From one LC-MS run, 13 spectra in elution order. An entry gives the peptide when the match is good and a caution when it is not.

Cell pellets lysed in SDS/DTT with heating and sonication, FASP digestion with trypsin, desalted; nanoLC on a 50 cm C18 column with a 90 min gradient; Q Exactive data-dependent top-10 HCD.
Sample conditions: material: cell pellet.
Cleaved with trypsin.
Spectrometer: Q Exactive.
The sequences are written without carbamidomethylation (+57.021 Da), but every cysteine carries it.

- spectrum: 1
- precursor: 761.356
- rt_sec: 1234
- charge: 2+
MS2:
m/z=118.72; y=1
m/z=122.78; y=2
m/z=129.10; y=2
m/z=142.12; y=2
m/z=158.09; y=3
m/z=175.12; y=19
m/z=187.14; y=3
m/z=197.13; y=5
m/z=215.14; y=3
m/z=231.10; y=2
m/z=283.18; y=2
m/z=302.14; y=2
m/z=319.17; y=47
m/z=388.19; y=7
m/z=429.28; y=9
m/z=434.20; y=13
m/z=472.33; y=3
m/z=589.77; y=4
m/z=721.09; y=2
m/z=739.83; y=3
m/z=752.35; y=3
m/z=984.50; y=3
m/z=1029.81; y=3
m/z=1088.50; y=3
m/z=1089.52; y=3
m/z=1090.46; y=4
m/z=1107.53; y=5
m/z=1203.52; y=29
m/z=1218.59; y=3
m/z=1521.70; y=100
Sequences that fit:
1. LTEAMREQEN(+0.98)GSR: 0.85
Share of listed intensity explained: 83%
Fragment annotation: y(1) = 175.12, y(3) = 319.17, y(4) = 434.20, y(10)^2+ = 589.77, b(2) = 215.14, b(9) = 1088.50, b(10) = 1203.52, y(1)-17 = 158.09, y(3)-17 = 302.14, y(9)-17 = 1090.46, b(2)-18 = 197.13, a(2) = 187.14, precursor-18^2+ = 752.35, precursor = 1521.70, int. TE = 231.10

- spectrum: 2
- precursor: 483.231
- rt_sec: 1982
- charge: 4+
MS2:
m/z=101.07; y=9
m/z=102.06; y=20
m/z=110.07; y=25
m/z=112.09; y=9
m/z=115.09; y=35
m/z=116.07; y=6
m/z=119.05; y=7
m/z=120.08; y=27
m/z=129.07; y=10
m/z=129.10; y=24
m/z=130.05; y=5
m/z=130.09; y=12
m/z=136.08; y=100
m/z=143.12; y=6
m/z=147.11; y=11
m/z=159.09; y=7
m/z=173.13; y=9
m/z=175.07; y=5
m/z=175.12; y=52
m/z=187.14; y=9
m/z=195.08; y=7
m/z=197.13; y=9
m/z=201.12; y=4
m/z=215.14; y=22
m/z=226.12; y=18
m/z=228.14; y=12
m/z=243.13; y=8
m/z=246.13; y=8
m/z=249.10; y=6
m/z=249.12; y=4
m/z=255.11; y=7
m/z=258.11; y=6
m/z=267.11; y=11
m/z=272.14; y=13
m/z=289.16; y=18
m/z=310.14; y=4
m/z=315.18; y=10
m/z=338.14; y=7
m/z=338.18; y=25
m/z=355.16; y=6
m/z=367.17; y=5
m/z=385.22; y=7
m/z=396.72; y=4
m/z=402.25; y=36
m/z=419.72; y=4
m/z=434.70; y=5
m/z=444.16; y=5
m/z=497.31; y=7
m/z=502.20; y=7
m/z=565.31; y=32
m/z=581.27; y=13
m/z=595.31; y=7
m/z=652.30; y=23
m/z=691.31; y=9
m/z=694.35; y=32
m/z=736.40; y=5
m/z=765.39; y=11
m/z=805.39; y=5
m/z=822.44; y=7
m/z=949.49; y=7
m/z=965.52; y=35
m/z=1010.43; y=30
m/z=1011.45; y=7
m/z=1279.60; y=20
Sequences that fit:
1. IEHEHSYNPQEYLNR as its M+1 isotope: 0.99
Share of listed intensity explained: 53%
Fragment annotation: y(1) = 175.12, y(2) = 289.16, y(3) = 402.25, y(4) = 565.31, y(5) = 694.35, b(2) = 243.13, b(6)^2+ = 367.17, b(8) = 1010.43, y(2)-17 = 272.14, y(3)-17 = 385.22, y(6)-17 = 805.39, a(2) = 215.14, int. PQ = 226.12, int. LN = 228.14, int. EH-18 = 249.10, int. QE = 258.11, int. EH = 267.11, int. PQE = 355.16, int. HSYN = 502.20, Q immonium = 101.07, E immonium = 102.06, H immonium = 110.07, R-17 immonium = 112.09, Y immonium = 136.08

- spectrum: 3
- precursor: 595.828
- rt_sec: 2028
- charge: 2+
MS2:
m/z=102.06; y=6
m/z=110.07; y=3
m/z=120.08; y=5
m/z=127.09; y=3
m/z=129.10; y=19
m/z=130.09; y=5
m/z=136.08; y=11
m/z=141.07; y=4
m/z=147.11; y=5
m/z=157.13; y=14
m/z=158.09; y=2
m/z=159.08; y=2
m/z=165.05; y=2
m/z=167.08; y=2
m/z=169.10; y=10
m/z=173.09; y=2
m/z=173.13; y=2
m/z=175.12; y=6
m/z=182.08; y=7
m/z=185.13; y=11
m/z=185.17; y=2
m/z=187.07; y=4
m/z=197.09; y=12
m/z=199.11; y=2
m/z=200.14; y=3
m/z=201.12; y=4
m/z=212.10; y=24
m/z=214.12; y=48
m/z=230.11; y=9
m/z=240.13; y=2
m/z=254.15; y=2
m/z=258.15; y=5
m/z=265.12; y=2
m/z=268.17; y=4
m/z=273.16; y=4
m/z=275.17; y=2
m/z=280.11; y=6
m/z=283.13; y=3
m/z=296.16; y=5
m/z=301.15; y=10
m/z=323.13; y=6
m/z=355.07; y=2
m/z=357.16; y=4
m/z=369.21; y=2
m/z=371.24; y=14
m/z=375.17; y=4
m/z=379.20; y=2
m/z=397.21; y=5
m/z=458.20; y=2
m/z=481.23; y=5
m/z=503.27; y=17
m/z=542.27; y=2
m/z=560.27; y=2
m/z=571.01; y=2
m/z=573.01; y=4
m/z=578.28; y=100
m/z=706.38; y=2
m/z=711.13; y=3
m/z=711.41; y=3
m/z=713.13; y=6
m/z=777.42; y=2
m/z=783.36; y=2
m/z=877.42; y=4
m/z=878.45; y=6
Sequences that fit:
1. VNVTAKPPTTY: 0.99
Share of listed intensity explained: 46%
Fragment annotation: y(1) = 182.08, y(2) = 283.13, y(4) = 481.23, y(5) = 578.28, y(6) = 706.38, y(7) = 777.42, b(2) = 214.12, y(2)-18 = 265.12, y(5)-18 = 560.27, b(2)-17 = 197.09, b(3)-17 = 296.16, b(4)-17 = 397.21, int. TA = 173.09, int. VT-28 = 173.13, int. PT = 199.11, int. AK = 200.14, int. VT = 201.12, Y immonium = 136.08

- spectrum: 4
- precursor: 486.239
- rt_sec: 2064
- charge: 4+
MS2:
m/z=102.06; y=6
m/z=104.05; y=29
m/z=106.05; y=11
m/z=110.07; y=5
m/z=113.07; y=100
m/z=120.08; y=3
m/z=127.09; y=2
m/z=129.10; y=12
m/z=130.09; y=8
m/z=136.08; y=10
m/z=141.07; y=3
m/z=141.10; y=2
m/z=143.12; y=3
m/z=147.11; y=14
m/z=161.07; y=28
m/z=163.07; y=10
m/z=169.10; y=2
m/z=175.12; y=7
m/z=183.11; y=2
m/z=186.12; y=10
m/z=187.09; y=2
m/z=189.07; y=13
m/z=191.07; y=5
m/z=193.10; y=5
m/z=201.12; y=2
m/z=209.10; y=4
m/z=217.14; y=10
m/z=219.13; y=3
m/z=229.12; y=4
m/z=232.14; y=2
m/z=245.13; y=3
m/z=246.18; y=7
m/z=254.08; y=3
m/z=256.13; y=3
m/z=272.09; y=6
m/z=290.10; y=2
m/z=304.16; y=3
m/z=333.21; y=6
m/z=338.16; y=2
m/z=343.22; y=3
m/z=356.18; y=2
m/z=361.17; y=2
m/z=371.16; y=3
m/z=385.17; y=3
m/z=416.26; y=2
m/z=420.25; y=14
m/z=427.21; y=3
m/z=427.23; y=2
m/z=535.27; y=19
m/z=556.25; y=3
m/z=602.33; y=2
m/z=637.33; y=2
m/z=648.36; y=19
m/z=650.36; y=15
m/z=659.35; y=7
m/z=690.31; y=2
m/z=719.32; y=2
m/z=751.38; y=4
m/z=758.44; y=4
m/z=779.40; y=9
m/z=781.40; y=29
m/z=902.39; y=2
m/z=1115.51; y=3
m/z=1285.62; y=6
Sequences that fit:
1. HAFAEVGIGRPDAADEER as its M+2 isotope: 0.90
Share of listed intensity explained: 10%
Fragment annotation: y(1) = 175.12, y(2) = 304.16, y(6) = 690.31, y(8) = 902.39, y(10) = 1115.51, y(12) = 1285.62, b(2) = 209.10, b(3) = 356.18, b(4) = 427.21, b(5) = 556.25, b(3)-18 = 338.16, E immonium = 102.06, H immonium = 110.07, F immonium = 120.08

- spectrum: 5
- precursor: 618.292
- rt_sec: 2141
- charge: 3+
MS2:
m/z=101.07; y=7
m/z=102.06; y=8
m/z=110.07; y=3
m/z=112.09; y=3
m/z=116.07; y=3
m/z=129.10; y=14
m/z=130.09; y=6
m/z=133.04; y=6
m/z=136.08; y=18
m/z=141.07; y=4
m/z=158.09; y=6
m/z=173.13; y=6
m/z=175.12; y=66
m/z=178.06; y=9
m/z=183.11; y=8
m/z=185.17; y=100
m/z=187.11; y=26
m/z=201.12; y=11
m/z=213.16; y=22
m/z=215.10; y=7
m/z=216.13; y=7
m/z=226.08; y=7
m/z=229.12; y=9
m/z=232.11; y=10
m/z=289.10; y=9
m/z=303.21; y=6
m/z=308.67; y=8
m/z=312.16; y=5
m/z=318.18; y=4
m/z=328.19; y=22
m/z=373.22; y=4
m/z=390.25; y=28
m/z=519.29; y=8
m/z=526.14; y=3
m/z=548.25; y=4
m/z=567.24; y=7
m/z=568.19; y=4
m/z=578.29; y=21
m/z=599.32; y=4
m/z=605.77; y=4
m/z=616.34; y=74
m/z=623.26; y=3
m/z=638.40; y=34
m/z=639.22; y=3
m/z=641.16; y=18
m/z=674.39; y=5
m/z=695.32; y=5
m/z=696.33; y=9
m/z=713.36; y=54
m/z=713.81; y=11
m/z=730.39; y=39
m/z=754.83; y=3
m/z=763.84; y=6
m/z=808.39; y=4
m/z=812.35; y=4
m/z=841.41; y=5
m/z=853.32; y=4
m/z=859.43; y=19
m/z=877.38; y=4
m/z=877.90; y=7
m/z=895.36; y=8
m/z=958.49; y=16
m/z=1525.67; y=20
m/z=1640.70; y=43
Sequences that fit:
1. VLDVTDDDVENPESKR and a sodium ion in place of a proton (+21.982 Da), position not fixed by the fragments: 0.90
Fragment annotation: y(1) = 175.12, y(2) = 303.21, y(3) = 390.25, y(4) = 519.29, y(5) = 616.34, y(5)^2+ = 308.67, y(6) = 730.39, y(7) = 859.43, y(8) = 958.49, y(9)^2+ = 548.25, y(10)^2+ = 605.77, y(12)^2+ = 713.81, y(13) = 1525.67, y(14) = 1640.70, b(2) = 213.16, b(3) = 328.19, b(8) = 895.36, y(1)-17 = 158.09, y(3)-17 = 373.22, y(5)-17 = 599.32, y(6)-17 = 713.36, y(13)-17^2+ = 754.83, y(14)-17^2+ = 812.35, a(2) = 185.17, int. VT-28 = 173.13, int. VT-18 = 183.11, int. DV-28 = 187.11, int. VT = 201.12, int. DV = 215.10, int. SK = 216.13, int. LD = 229.12, E immonium = 102.06, R-17 immonium = 112.09

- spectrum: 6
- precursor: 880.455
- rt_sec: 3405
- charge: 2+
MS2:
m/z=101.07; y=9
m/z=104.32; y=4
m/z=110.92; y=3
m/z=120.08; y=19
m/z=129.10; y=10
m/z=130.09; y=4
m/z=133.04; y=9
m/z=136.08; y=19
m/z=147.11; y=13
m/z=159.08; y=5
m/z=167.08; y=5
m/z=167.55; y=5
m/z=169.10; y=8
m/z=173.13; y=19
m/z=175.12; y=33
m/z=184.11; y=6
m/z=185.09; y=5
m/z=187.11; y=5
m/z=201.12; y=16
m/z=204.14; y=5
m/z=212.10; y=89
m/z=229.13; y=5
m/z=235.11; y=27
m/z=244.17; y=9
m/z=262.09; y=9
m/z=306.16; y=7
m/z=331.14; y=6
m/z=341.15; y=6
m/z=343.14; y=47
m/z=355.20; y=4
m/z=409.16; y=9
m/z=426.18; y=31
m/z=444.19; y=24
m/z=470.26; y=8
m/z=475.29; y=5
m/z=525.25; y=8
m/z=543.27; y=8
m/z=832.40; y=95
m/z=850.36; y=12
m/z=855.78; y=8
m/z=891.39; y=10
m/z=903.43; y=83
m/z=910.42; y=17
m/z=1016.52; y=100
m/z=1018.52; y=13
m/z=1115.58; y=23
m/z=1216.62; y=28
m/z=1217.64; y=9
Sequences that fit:
1. SIPNMTVLAPASAAEMR as its M+1 isotope: 0.99
Share of listed intensity explained: 66%
Fragment annotation: y(1) = 175.12, y(2) = 306.16, y(8) = 832.40, y(9) = 903.43, y(10) = 1016.52, y(11) = 1115.58, y(12) = 1216.62, b(2) = 201.12, b(5)-18 = 525.25, a(2) = 173.13, int. AS = 159.08, int. AP = 169.10, int. PN-28 = 184.11, int. PN = 212.10, int. PNM = 343.14, int. PNMT = 444.19

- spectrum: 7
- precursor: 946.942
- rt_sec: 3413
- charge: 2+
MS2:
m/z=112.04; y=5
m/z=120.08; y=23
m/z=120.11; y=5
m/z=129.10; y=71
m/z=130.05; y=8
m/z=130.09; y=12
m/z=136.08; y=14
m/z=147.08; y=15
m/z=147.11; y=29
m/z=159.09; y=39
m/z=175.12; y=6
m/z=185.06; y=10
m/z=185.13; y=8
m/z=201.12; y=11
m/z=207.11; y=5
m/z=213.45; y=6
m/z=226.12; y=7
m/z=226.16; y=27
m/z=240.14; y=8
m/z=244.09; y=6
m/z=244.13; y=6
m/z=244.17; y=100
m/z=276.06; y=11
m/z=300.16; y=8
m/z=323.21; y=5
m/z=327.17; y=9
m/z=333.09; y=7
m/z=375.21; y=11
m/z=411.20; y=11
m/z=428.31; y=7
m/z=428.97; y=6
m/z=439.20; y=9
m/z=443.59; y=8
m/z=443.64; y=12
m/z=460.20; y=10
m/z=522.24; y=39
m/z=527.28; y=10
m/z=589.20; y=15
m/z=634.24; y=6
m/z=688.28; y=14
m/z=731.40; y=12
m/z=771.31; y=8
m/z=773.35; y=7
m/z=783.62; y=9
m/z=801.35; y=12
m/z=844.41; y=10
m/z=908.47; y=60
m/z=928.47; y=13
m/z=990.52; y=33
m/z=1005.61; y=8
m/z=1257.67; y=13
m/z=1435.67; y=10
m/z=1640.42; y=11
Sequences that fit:
1. CDGKDNAVETAIGWMPK as its M+1 isotope: 0.90
Share of listed intensity explained: 39%
Fragment annotation: y(1) = 147.11, y(2) = 244.17, y(3) = 375.21, y(6) = 731.40, b(2) = 276.06, b(3) = 333.09, y(1)-18 = 129.10, y(1)-17 = 130.09, y(2)-18 = 226.16, W immonium = 159.09

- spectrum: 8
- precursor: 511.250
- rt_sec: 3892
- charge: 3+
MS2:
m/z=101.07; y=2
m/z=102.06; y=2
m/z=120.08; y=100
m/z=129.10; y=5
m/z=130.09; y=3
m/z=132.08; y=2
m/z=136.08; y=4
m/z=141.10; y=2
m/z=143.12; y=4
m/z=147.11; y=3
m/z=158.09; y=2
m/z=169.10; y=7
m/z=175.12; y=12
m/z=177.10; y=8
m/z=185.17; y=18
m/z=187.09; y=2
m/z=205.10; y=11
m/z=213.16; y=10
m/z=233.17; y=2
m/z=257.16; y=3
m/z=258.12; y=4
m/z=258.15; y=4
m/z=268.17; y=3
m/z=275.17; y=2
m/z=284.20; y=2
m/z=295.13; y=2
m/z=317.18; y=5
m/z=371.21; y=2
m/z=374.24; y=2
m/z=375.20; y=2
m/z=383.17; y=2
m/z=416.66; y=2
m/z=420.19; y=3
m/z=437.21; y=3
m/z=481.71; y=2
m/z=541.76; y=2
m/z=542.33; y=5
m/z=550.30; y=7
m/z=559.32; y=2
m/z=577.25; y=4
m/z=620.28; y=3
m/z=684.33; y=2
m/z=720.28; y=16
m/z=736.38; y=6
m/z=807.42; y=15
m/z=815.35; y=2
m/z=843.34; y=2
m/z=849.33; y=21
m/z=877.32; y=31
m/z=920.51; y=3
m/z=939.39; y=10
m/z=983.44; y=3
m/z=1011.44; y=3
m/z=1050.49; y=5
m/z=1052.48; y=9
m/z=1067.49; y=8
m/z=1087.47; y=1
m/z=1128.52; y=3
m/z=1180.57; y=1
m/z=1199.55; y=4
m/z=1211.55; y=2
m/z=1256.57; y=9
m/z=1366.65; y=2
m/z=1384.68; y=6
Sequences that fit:
1. FGFIGGMEIPAVQK with a calcium ion in place of two protons (+37.947 Da); the site is not settled: 0.90
Fragment annotation: y(1) = 147.11, y(2) = 275.17, y(3) = 374.24, y(5) = 542.33, y(10) = 1067.49, y(11) = 1180.57, y(13) = 1384.68, b(2) = 205.10, b(8) = 877.32, b(10) = 1087.47, y(1)-18 = 129.10, y(1)-17 = 130.09, y(2)-18 = 257.16, y(2)-17 = 258.15, y(13)-18 = 1366.65, y(13)-17^2+ = 684.33, b(2)-18 = 187.09, a(2) = 177.10, a(8) = 849.33, int. PA-28 = 141.10, int. PA = 169.10, int. PAV = 268.17, Q immonium = 101.07, F immonium = 120.08

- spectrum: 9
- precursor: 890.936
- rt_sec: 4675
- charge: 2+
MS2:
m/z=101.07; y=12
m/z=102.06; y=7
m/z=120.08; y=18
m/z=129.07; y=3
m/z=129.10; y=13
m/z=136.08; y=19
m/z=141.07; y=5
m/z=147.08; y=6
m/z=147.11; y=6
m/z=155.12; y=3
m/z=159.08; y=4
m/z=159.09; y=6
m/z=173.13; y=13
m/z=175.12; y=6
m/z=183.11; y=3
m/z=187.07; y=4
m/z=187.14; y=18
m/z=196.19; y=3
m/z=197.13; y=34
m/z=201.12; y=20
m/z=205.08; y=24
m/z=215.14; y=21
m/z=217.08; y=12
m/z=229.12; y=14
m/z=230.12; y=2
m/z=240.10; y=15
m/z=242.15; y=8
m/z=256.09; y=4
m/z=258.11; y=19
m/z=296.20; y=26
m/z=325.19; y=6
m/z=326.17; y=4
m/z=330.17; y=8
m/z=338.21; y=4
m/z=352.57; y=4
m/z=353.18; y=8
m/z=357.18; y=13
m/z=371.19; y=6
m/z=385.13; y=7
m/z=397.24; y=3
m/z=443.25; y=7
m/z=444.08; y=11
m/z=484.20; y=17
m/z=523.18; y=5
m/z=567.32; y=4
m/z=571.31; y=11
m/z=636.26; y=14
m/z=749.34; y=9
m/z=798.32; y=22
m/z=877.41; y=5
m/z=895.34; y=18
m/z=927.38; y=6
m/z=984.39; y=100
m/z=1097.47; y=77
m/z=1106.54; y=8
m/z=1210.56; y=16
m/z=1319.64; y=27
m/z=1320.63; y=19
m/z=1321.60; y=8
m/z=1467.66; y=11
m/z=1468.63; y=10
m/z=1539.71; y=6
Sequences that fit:
1. LTVEQLLGEGAADVGTDA, carrying a sodium ion in place of a proton (+21.982 Da) at an undetermined site: 0.90
Fragment annotation: y(4) = 385.13, y(5) = 484.20, y(9) = 798.32, y(10) = 927.38, y(11) = 984.39, y(12) = 1097.47, y(13) = 1210.56, y(15) = 1467.66, b(2) = 215.14, b(4) = 443.25, b(5) = 571.31, y(14)-17 = 1321.60, b(2)-18 = 197.13, b(3)-18 = 296.20, a(2) = 187.14, int. GA = 129.07, int. GT-18 = 141.07, int. GT = 159.08, int. TV-28 = 173.13, int. TV-18 = 183.11, int. GE = 187.07, int. TV = 201.12, int. VE = 229.12, int. EQ-28 = 230.12, int. EQ-18 = 240.10, int. QL = 242.15, int. EQ = 258.11, int. TVE = 330.17, int. EQL-18 = 353.18, int. VEQ = 357.18, int. EQL = 371.19, Q immonium = 101.07, E immonium = 102.06

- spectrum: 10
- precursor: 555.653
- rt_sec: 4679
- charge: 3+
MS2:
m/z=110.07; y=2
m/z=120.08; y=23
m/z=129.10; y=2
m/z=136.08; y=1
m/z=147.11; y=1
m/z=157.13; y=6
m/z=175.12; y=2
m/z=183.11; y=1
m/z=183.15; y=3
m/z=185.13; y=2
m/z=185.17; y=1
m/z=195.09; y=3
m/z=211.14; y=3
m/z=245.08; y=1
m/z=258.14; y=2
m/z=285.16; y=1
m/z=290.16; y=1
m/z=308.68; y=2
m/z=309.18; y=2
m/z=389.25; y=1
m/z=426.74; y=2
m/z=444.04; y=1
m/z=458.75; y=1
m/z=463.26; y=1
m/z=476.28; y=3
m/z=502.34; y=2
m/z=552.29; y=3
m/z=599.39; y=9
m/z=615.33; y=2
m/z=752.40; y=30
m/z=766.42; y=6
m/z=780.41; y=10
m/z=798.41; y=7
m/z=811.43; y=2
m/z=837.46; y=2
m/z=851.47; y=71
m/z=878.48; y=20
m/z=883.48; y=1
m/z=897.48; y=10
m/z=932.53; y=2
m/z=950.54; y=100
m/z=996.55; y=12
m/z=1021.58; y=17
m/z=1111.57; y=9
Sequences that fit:
1. TREGVIKYALGVTEK as its M+1 isotope: 0.55
2. IYINGKPGVYVSVQK: 0.10
More than one peptide fits the precursor and some of the fragments.
Fragment annotation (best match): y(1) = 147.11, y(4) = 476.28, y(1)-18 = 129.10, y(2)-18 = 258.14, Y immonium = 136.08

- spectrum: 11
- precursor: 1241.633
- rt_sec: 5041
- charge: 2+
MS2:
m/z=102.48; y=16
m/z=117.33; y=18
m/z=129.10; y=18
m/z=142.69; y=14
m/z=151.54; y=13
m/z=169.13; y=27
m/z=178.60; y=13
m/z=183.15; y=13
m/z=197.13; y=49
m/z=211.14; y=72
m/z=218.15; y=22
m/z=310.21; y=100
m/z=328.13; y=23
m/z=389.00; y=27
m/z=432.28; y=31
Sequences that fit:
1. LPVIGNDEVTELSEYFNETIAK as its M+1 isotope: 0.60
Fragment annotation: y(2) = 218.15, y(4) = 432.28, b(2) = 211.14, b(3) = 310.21, y(1)-18 = 129.10, a(2) = 183.15, int. PV-28 = 169.13, int. PV = 197.13

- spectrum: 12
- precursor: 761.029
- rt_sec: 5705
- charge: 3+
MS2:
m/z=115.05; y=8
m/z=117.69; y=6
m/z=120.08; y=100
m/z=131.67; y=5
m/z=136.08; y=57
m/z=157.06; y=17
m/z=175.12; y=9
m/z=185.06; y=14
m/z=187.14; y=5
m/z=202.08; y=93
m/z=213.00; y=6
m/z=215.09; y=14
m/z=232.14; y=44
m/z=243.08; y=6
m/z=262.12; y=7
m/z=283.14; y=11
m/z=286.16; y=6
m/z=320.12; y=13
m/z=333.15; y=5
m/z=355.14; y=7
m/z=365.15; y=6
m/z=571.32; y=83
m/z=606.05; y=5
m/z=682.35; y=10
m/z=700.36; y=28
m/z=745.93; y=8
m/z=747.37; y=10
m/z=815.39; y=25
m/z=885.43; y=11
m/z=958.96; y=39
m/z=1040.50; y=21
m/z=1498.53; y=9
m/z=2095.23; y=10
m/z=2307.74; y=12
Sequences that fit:
1. SNYFFESILETLDEPLEGR with a sodium ion in place of a proton (+21.982 Da); the site is not settled: 0.90
Fragment annotation: y(1) = 175.12, y(2) = 232.14, y(5) = 571.32, y(5)^2+ = 286.16, y(6) = 700.36, y(7) = 815.39, y(13)^2+ = 747.37, y(15)^2+ = 885.43, y(16)^2+ = 958.96, y(17)^2+ = 1040.50, b(2) = 202.08, b(3) = 365.15, y(6)-18 = 682.35, b(2)-17 = 185.06, F immonium = 120.08, Y immonium = 136.08

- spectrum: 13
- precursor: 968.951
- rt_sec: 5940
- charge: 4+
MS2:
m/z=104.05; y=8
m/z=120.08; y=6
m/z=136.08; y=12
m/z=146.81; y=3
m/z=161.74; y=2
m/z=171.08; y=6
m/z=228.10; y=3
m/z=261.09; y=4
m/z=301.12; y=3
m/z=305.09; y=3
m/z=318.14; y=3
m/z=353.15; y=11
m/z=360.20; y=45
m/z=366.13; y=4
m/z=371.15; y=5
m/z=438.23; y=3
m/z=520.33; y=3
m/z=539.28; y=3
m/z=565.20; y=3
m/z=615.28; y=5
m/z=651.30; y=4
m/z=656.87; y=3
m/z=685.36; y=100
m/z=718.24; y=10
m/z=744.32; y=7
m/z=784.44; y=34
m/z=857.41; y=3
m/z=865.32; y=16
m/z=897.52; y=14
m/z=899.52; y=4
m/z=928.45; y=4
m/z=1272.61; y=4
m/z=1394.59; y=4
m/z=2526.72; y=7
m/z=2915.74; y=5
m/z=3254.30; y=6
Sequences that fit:
1. N(+0.98)GQCDAAFVTSGLPNGTIMELATSYDMEIVPIDGAGR as its M+1 isotope: 0.55
Fragment annotation: y(4) = 360.20, y(7) = 685.36, y(8) = 784.44, y(9) = 897.52, b(3) = 301.12, b(7) = 718.24, b(8) = 865.32, int. ME = 261.09, int. SYD = 366.13, M immonium = 104.05, F immonium = 120.08, Y immonium = 136.08